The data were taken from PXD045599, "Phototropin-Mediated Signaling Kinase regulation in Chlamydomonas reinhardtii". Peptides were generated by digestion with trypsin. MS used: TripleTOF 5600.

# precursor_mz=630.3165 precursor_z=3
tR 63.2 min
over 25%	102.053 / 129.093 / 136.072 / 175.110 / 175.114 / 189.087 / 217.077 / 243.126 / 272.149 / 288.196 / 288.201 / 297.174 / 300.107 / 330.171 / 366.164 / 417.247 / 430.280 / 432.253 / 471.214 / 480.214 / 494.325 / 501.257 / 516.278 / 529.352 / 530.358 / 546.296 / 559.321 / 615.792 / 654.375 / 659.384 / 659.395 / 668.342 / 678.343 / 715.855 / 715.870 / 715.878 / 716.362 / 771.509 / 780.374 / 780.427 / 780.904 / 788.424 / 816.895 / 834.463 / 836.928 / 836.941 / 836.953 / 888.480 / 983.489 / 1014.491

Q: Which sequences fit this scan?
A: SELEGTRADAAELEELR 99%

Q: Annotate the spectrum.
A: a2 = 189.087; y2 = 288.201; b3 = 330.171; y3 = 417.247; b9-H2O++ = 471.214; y4 = 546.296; b12++ = 615.792; y5 = 659.384; y12-H2O++ = 678.343; y13++ = 715.870; y14++ = 780.374; y6 = 788.424; y15++ = 836.928